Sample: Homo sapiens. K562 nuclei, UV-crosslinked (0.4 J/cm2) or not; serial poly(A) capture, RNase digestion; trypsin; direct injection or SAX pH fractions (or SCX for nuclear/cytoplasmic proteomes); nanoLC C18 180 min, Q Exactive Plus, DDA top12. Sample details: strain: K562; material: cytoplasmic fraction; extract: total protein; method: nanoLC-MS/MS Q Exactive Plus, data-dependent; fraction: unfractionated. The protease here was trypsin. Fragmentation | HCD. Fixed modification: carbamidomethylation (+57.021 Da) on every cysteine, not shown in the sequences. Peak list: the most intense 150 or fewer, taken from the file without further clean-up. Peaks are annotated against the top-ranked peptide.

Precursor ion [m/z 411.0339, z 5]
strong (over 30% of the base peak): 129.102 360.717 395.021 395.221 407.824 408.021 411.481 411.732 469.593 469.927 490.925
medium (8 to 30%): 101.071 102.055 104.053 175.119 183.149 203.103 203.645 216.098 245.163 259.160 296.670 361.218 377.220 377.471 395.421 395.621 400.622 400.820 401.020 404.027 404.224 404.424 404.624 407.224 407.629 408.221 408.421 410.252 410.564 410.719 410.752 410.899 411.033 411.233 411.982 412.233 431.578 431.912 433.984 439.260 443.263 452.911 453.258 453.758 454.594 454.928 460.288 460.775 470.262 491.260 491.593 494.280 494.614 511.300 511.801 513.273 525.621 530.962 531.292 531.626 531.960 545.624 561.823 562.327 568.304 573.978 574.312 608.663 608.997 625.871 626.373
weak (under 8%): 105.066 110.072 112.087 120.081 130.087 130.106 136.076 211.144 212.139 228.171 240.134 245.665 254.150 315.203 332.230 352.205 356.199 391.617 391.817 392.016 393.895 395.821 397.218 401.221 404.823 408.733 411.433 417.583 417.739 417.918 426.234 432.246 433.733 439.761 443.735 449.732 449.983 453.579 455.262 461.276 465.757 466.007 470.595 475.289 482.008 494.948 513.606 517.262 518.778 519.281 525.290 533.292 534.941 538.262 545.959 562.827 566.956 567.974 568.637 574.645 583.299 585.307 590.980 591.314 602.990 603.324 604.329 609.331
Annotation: 360.717 = y5++, 561.823 = y9++, 407.629 = precursor-NH3^5, 494.280 = y12+++, 562.327 = y9++ iso1, 411.233 = precursor^5 iso1, 608.663 = y15+++, 625.871 = y10++, 460.775 = y7++, 494.614 = y12+++ iso1, 175.119 = y1, 361.218 = y5++ iso1, 411.033 = precursor^5, 101.071 = Imm-Q, 608.997 = y15+++ iso1, 511.300 = y8++, 296.670 = y4++, 626.373 = y10++ iso1, 102.055 = Imm-E, 511.801 = y8++ iso1, 443.263 = b4, 426.234 = b4-NH3, 494.948 = y12+++ iso2, 609.331 = y15+++ iso2, 417.583 = y10+++, 411.433 = precursor^5 iso2, 461.276 = y7++ iso1, 211.144 = b2-NH3, 417.918 = y10+++ iso1, 120.081 = Imm-F, 228.171 = b2, 562.827 = y9++ iso2, 112.087 = Imm-R-NH3, 352.205 = y5-NH3++, 315.203 = b3
Best hit: KVSQQTEKTTTVKFNRR (99%)
Elemental formula: C87H151N29O28
Calculated mass: 2050.1283 Da
From protein: Programmed cell death protein 5 (PDCD5, O14737)
Organism: Homo sapiens
Precursor neutral mass: 2050.133 Da
Order taken from the database: K1-V2, T6-E7, T11-V12, F14-R16